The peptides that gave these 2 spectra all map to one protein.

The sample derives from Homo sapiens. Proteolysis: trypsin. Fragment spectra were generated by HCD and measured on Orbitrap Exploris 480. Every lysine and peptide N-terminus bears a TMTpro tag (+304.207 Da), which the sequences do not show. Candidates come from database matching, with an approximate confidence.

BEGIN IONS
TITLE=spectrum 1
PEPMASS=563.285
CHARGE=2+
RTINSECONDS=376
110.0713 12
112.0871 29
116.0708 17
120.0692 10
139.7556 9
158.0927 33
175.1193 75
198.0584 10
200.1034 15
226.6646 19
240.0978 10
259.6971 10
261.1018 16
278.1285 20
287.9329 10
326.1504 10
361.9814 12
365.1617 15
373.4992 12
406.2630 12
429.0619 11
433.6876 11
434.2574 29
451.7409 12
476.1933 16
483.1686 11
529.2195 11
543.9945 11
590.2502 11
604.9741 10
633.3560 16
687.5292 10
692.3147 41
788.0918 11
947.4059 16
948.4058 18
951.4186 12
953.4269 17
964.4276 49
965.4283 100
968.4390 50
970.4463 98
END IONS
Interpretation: EQAQSCR
How sure: almost certain
Other candidates: none
Annotation: {"112.0871": "immonium R-NH3", "158.0927": "y1-NH3", "175.1193": "y1", "261.1018": "y2-NH3", "278.1285": "y2", "365.1617": "y3", "406.2630": "a1", "434.2574": "b1", "476.1933": "y4-NH3", "633.3560": "b3", "692.3147": "y6"}

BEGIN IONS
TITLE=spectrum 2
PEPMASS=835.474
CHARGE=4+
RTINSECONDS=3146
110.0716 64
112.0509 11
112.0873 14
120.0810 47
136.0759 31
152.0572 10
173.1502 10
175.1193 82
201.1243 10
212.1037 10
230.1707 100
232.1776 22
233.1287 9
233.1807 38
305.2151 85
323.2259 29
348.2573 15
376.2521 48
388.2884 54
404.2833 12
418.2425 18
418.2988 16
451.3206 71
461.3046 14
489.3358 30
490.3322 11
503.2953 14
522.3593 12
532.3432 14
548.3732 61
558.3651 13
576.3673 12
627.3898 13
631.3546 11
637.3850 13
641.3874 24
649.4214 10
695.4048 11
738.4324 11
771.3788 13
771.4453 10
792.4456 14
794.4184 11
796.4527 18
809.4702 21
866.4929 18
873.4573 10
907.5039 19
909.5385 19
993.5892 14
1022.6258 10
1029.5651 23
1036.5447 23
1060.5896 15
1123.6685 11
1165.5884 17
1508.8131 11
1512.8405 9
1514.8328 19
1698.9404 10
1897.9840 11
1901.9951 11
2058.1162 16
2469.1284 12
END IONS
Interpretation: ALSSEGKPYVTKEELYQNLTR
How sure: almost certain
Other candidates: none
Annotation: {"112.0873": "immonium R-NH3", "136.0759": "immonium Y", "175.1193": "y1", "305.2151": "tag ion", "348.2573": "a1", "376.2521": "b1", "489.3358": "b2", "503.2953": "y4", "548.3732": "a3", "576.3673": "b3", "631.3546": "y5", "641.3874": "b7^2", "771.4453": "b9^2", "792.4456": "b5", "794.4184": "y6", "907.5039": "y7", "1029.5651": "y14^2", "1036.5447": "y8", "1165.5884": "y9", "1698.9404": "y11", "2058.1162": "y14"}

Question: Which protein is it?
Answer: Spectrin alpha chain, non-erythrocytic 1 (SPTAN1, Q13813).